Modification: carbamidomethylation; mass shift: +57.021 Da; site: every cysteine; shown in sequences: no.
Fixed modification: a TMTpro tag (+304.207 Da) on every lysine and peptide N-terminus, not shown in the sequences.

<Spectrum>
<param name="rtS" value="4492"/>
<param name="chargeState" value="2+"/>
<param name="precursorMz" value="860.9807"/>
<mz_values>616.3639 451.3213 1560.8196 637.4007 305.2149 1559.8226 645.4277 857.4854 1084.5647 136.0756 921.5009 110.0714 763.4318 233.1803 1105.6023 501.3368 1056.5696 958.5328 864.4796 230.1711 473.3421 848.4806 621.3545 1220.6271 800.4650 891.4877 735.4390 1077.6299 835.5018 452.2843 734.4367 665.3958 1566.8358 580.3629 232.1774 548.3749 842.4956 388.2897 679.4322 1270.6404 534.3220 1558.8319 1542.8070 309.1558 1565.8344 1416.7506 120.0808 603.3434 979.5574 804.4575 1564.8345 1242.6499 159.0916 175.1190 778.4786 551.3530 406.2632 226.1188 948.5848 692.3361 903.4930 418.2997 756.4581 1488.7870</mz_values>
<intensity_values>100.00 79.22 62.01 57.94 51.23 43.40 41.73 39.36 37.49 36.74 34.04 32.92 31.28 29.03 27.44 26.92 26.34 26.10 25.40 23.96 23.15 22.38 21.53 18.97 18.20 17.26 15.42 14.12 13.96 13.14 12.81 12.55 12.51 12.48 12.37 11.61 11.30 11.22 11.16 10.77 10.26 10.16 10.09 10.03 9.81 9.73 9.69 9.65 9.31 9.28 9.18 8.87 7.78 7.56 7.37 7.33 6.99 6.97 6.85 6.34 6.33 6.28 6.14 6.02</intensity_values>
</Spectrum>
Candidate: PVDFTGYWK
Confidence in the match: firm, 99%
Calculated mass: 1719.9481 Da | Precursor mass error: -0.7 ppm | Bonds covered: 7 of 8 | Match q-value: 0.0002 | Protein: Retinol-binding protein 1 (RBP1, P09455) | Position in protein: 2-10 | Species: Homo sapiens
Peak assignments: 451.3213: y1+ | 637.4007: y2+ | 800.4650: y3+ | 857.4854: y4+ | 958.5328: y5+ | 1105.6023: y6+ | 1220.6271: y7+ | 501.3368: b2+ | 616.3639: b3+ | 763.4318: b4+ | 864.4796: b5+ | 921.5009: b6+ | 1084.5647: b7+ | 1270.6404: b8+ | 903.4930: b6-H2O+ | 473.3421: a2+ | 735.4390: a4+ | 1056.5696: a7+ | 1242.6499: a8+ | 120.0808: immonium F | 136.0756: immonium Y | 159.0916: immonium W | 305.2149: cleaved tag
Probable co-eluting peptide: FVNLGIEPPK [z=2] - 548.3749: y2+ | 551.3530: b2+ | 645.4277: y3+ | 665.3958: b3+ | 778.4786: b4+ | 835.5018: b5+ | 948.5848: b6+ | 1077.6299: b7+

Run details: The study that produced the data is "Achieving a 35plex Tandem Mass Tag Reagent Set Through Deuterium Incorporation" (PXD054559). Taxonomy: Homo sapiens. The sample: material: cells. Proteins were proteolysed with trypsin. The experiment used HCD for fragmentation.